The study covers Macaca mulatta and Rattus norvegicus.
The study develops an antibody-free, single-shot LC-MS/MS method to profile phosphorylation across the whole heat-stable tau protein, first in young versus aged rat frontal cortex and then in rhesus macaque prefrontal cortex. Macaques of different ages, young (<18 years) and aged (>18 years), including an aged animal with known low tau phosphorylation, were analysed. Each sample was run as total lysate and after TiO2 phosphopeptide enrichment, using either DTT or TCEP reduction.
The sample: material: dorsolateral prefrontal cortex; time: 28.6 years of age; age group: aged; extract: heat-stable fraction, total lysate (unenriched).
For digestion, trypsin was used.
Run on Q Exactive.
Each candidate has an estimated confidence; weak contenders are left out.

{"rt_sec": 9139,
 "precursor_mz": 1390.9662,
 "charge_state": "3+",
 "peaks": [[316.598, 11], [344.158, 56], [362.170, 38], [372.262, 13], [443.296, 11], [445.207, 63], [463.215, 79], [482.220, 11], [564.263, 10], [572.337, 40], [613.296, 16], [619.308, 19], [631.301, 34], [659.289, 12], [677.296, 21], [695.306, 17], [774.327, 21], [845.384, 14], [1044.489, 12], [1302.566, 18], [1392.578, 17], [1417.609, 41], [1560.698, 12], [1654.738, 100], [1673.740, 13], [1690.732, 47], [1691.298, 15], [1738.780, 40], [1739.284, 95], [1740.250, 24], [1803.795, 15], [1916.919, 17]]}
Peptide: TMPTYTPAPPSAEYESSLSEDLLSSVDEENNEDEAKPK, probability 90%
PTMs: none; Elemental formula: C177H272N42O72S; Monoisotopic mass: 4169.8634 Da; Precursor mass error: +3.2 ppm; Precursor neutral mass: 4169.877 Da; Order not shown by the fragments: T1-T6, P7-A8, P9-D21, S24-V26, N30-D33, K36-K38
Fragment ions: 1654.738 y30²⁺, 1739.284 y32²⁺+i, 463.215 internal-PTYT, 344.158 internal-PTY-H2O, 1690.732 y15, 1417.609 y12, 1738.780 y32²⁺, 572.337 y5, 362.170 internal-PTY, 631.301 internal-PTYTPA, 677.296 b6-H2O, 1302.566 y11, 1916.919 y17, 695.306 b6, 1803.795 y16, 845.384 b8-H2O, 372.262 y3, 1044.489 y9, 443.296 y4, 482.220 internal-PPSAE